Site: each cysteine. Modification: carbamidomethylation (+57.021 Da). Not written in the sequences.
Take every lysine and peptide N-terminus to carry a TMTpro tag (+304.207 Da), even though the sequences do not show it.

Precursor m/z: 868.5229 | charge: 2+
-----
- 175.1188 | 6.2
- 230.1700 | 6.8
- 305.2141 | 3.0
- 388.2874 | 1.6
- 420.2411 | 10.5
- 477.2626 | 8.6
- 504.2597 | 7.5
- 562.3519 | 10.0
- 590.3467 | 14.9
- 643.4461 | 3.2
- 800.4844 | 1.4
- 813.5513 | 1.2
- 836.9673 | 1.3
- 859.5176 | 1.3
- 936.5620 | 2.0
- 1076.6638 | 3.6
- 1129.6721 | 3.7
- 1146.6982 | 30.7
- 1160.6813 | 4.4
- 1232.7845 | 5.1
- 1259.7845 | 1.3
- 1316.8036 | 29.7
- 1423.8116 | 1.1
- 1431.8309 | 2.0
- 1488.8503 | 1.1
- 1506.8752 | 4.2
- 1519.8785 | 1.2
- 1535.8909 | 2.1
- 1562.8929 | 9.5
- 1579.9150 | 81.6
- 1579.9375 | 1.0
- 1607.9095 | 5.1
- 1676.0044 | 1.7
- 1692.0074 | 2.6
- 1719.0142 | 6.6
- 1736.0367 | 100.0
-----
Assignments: y1 +R 175.1188, y4 +PTM 504.2597, y5 +K 936.5620, y7 +PL 1146.6982, y8 +I 1259.7845, y9 +G 1316.8036, b1 +D 420.2411, b2 +G 477.2626, b3 +I 590.3467, b5 +PL 800.4844, b6 +K 1232.7845, y7-NH3 1129.6721, a3 562.3519, prec-H2O++ 859.5176, prec 1736.0367, internal-PLK 643.4461, tag ion 305.2141
Interpretation: DGIPLKPTMR
Conf.: confident, 99%
PTMs: only the fixed ones | Monoisotopic mass: 1735.0312 Da | Precursor mass error: +0.1 ppm | Bond coverage: 6 of 9 | Protein: Titin (TTN, A0A9F5I8Y1) | Organism: Python bivittatus | Measured neutral mass: 1735.031 Da

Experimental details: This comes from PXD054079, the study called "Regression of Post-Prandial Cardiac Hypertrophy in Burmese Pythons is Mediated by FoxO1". The analysed material came from Python bivittatus. The sample: material: heart ventricle tissue; mixed: pooled feeding timepoints (TMT multiplex). Digestion of the proteins employed trypsin. Measured on Q Exactive HF-X. Processing: isotope clusters collapsed and converted to charge 1; other peaks left as measured.